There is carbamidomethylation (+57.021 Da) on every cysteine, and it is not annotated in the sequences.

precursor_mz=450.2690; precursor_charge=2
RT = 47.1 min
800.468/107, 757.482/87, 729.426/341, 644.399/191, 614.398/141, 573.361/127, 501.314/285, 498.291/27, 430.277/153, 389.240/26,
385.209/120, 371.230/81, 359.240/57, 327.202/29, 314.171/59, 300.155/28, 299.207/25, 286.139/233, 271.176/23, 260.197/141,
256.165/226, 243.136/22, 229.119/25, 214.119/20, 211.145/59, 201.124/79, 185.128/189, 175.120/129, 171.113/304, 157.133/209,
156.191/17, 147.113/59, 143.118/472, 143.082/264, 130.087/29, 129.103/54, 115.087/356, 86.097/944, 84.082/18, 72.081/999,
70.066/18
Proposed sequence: VADLAAALR 99%
Modified residues: none | Share of listed intensity explained: 70% | Bond coverage: 7 of 8 | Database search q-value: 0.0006 | Order not shown by the fragments: A7-L8
Explained peaks: 72.08 is immonium V | 86.10 is immonium L/I | 143.12 is a2 | 157.13 is int LA-CO | 171.11 is b2 | 175.12 is y1 | 185.13 is int LA | 201.12 is int DL-CO | 214.12 is int AAA | 229.12 is int DL | 271.18 is y2-NH3 | 286.14 is b3 | 300.16 is int ADL | 359.24 is y3 | 430.28 is y4 | 501.31 is y5 | 614.40 is y6 | 729.43 is y7 | 800.47 is y8
Looks chimeric with: AALAAIEIK (2+), giving 143.08 is b2 | 147.11 is y1 | 256.17 is b3 | 260.20 is y2 | 327.20 is b4 | 389.24 is y3 | 573.36 is y5 | 644.40 is y6 | 757.48 is y7

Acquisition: The material is from Microbacterium sp. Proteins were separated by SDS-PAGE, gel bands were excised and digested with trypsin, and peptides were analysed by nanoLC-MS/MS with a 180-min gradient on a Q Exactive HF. Recorded for this sample: strain: HG3. Protein cleavage by trypsin. Spectrometer: Q Exactive HF.